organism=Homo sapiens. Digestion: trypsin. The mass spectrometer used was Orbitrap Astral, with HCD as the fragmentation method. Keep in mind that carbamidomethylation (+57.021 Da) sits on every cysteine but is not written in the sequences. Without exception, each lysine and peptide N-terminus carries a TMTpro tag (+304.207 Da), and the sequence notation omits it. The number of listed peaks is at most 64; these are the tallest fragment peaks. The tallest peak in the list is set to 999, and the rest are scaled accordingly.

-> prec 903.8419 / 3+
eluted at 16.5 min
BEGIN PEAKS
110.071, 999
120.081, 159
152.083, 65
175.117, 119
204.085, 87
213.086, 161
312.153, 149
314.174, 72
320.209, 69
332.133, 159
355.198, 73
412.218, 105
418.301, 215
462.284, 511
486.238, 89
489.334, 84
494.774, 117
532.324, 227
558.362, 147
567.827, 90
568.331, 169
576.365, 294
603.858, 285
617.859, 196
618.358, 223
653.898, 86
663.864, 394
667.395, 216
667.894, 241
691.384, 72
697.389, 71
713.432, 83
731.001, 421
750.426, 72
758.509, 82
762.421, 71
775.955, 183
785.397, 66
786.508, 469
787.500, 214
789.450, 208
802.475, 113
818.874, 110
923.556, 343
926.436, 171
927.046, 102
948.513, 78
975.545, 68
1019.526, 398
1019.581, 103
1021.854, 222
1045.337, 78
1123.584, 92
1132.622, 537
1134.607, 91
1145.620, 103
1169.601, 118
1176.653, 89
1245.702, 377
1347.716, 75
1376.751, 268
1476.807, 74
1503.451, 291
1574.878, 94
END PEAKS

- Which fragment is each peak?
  110.071 immonium H; 1132.622 y10; 462.284 b6^2; 786.508 b5; 1019.526 y9; 1245.702 y11; 923.556 b6; 576.365 b3; 1376.751 y12; 667.894 b10^2 M+1; 532.324 y4; 618.358 b9^2 M+1; 667.395 b10^2; 418.301 b1; 789.450 b12^2; 617.859 b9^2; 568.331 b8^2; 213.086 internal PD; 120.081 immonium F; 312.153 internal PDV; 558.362 b3-H2O; 175.117 y1; 1574.878 y14; 489.334 b2; 758.509 a5; 948.513 y8

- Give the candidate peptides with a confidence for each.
  LASPIHPDVVMLIAFPGDILMR - 99%